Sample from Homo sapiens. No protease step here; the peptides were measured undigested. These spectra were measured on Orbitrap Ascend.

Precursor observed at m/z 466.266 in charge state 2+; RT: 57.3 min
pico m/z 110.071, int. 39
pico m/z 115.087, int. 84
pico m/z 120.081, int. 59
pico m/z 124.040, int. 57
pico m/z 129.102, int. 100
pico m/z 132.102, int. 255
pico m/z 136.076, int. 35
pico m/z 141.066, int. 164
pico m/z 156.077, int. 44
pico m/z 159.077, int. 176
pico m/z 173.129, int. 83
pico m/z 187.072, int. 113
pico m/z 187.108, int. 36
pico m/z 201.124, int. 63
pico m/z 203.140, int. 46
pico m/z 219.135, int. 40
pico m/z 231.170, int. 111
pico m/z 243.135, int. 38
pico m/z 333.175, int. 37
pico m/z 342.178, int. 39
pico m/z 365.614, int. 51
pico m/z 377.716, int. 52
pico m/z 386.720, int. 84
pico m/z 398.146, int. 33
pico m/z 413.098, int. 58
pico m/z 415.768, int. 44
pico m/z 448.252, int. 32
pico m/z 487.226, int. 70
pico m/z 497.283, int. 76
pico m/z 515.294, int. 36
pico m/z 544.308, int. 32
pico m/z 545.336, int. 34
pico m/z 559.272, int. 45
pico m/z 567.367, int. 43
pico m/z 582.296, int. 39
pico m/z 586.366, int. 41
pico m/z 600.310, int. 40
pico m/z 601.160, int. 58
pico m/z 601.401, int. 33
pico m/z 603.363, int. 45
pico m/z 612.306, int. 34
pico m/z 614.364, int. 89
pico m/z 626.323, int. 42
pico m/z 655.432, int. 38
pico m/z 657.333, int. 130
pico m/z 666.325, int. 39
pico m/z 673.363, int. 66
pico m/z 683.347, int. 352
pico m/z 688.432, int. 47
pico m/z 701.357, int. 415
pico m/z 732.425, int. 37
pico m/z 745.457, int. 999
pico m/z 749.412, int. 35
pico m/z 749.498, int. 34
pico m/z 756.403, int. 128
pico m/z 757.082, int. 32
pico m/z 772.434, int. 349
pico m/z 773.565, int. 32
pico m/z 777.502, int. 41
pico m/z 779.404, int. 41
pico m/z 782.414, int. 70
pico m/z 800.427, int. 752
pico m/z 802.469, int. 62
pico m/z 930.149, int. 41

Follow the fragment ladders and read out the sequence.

The 2+ precursor ion, m/z 466.266, has neutral mass 930.517 Da.

Take water plus a proton (19.018) as the start and read the y series from the C-terminus:
y1 132.102: +113.084 = L/I
y2 231.170: +99.068 = V
y? 601.401: +370.231 = a gap that this step does not resolve
y? 688.432: +87.031 = S
y? 745.457: +57.025 = G
From: last y ion; to: whole peptide (MH+); difference: 186.07 = maybe W, or A + D, or E + G; order not shown

Start at 1.007 (a proton) and follow the b series from the N-terminus:
b? 187.072: +186.065 = maybe W, or A + D, or E + G; order not shown
b? 487.226: +300.154 = a gap that this step does not resolve
b? 600.310: +113.084 = L/I
b? 701.357: +101.047 = T
b? 800.427: +99.070 = V
Last b ion to MH+ minus water: 113.09 = L/I

Across the two ladders, b 487.226 to the complement of y 601.401: 156.09 = R

These singly charged ions give only part of the sequence: [186.065]GSRLTVL. L = Leu or Ile.

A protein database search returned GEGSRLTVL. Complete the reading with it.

The gap of 186.065 is GE, calculated 186.064.
Its calculated mass is 930.513 Da, and the precursor gives 930.517.

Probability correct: 0.99
Interpreted peaks:
y7	745.457
b8	800.427
b7	701.357
b7-H2O	683.347
a8	772.434
y1	132.102
a2	159.077
b2	187.072
y2	231.170
TV-CO internal	173.129
b8-H2O	782.414
b5	487.226
a7	673.363
TV internal	201.124
y6	688.432
b6	600.310
b7-H2O++	342.178
b6-H2O	582.296
y5	601.401